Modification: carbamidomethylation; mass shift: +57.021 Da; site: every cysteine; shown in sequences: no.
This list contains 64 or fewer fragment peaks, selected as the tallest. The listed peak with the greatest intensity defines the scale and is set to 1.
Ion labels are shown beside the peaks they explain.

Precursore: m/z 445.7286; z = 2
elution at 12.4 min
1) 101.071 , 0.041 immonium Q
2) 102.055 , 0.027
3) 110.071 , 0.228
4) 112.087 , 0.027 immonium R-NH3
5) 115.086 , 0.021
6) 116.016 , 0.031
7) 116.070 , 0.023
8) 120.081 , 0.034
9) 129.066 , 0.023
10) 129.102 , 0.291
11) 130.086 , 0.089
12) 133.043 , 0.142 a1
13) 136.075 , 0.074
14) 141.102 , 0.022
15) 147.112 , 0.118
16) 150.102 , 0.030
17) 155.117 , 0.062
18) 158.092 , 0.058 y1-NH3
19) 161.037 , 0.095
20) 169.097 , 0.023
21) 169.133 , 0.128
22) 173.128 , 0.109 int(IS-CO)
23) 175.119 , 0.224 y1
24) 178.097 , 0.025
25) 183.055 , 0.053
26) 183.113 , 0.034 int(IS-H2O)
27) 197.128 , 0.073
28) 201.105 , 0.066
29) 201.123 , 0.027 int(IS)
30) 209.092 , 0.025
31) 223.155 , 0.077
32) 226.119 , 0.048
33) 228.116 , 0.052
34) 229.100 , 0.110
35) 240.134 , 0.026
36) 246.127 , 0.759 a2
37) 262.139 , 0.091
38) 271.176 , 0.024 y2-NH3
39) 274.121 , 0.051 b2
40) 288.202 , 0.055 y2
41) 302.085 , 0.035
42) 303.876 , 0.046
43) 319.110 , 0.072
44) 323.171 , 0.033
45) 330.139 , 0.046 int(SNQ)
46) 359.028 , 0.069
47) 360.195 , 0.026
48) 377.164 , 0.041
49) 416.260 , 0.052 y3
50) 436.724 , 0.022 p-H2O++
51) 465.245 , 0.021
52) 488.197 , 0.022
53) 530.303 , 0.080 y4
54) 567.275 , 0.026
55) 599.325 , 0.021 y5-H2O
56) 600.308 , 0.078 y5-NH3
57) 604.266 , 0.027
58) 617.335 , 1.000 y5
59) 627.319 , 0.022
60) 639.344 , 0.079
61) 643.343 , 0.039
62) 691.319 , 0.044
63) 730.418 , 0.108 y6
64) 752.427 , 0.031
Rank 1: CISNQIR - 99%
Modifications: only the fixed ones | Molecular formula: C35H63N13O12S | Monoisotopic mass: 889.4440 Da | Precursor mass error: -1.5 ppm | Share of listed intensity explained: 53% | Bond coverage: 6 of 6 | Protein match: Exocyst complex component 1 (EXOC1, Q9NV70) | Protein positions: 650-656 | Species: Homo sapiens | Measured neutral mass: 889.443 Da

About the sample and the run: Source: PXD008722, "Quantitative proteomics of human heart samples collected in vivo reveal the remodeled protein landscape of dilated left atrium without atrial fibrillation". The sample was obtained from Homo sapiens. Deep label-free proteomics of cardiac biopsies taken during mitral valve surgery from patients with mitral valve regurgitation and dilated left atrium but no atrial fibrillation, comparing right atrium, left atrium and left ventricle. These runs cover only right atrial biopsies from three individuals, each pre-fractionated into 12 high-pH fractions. The peptides come from proteins digested with trypsin. The instrument was Q Exactive, and the fragmentation method was HCD.